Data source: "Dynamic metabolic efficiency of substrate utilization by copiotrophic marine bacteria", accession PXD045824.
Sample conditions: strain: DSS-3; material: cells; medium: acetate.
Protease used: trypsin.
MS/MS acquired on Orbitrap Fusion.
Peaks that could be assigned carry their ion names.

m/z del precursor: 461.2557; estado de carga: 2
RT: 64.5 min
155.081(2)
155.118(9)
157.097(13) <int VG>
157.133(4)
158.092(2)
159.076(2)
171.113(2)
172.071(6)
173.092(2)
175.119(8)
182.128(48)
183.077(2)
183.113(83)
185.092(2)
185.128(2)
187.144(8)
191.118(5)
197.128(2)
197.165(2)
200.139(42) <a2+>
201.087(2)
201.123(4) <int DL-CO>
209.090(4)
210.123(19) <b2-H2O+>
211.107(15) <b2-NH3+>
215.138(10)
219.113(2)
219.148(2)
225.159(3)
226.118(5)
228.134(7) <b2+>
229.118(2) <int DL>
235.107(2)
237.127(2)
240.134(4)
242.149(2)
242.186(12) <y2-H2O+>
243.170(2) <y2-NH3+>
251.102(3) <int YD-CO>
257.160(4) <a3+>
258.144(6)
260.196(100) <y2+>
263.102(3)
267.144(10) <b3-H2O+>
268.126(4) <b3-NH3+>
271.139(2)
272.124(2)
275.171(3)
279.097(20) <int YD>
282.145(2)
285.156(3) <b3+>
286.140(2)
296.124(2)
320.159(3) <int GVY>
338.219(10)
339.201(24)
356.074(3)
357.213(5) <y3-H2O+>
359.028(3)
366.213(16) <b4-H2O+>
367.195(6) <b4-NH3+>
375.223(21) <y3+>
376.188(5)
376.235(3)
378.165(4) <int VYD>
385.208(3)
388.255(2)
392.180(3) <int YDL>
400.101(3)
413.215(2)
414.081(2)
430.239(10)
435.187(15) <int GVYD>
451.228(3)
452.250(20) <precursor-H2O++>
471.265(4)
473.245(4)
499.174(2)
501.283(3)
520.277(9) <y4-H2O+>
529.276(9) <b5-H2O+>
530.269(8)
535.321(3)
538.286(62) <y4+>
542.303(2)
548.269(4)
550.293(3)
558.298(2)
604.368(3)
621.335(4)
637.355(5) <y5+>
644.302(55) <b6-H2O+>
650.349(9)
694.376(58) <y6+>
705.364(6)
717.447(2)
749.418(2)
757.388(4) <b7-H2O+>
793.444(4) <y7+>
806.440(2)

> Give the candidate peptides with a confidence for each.
QVGVYDLK (99%)

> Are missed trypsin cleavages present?
No missed sites.

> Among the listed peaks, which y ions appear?
y2, y3, y4, y5, y6 and y7.

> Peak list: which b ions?
b2 and b3.

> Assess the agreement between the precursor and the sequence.
The calculated m/z comes out at 461.2556, for an error of +0.1 ppm.